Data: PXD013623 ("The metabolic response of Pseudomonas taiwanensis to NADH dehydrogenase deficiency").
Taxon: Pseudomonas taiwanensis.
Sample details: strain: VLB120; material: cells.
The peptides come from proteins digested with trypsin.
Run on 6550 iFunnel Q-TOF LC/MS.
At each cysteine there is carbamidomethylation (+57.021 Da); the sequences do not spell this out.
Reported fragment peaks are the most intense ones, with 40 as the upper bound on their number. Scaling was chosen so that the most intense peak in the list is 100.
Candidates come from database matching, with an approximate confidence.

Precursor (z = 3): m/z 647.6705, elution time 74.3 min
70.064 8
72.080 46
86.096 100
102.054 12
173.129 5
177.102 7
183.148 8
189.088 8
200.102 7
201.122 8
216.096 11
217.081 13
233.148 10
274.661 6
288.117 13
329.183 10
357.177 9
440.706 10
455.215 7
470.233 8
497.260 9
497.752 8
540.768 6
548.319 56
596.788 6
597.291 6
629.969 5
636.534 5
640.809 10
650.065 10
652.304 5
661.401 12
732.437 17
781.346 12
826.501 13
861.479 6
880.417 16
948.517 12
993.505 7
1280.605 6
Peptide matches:
#1 DAASHVAEVLSEALPYIR, probability 90%
Modified residues: none
Molecular formula: C86H137N23O28
Theoretical neutral mass: 1940.0003 Da
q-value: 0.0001
Fragment assignments: 70.064 (Imm-P), 72.080 (Imm-V), 86.096 (Imm-L/I), 102.054 (Imm-E), 173.129 (int. LS-CO), 189.088 (int. SE-CO), 201.122 (int. LS), 217.081 (int. SE), 274.661 (y4 2+), 288.117 (int. SEA), 440.706 (b9 2+), 497.260 (b10 2+), 540.768 (b11 2+), 548.319 (y4), 640.809 (b13 2+), 652.304 (b7), 661.401 (y5), 732.437 (y6), 781.346 (b8), 861.479 (y7), 880.417 (b9), 948.517 (y8), 993.505 (b10), 1280.605 (b13)